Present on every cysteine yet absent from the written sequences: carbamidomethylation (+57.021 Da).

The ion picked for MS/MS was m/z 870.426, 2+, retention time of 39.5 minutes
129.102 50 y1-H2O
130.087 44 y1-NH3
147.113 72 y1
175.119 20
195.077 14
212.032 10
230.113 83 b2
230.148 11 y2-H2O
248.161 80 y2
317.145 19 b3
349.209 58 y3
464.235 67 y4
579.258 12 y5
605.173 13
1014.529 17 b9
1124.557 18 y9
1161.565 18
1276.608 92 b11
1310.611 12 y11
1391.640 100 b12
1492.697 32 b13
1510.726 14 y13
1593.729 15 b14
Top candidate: TQSIADREIFDDTTK
Confidence: confident, 99%
PTMs: none
Molecular formula: C73H118N20O29
Intensity explained: 91%
Cleavages seen: 10 of 14
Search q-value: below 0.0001
Neutral mass: 1738.837 Da
Order not fixed by the main ion series: T1-Q2, A5-D6, R7-I9

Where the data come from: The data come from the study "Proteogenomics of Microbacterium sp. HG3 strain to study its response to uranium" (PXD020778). Source organism: Microbacterium sp. Experimental condition: strain: HG3. Protease: trypsin. Instrument used: Q Exactive HF.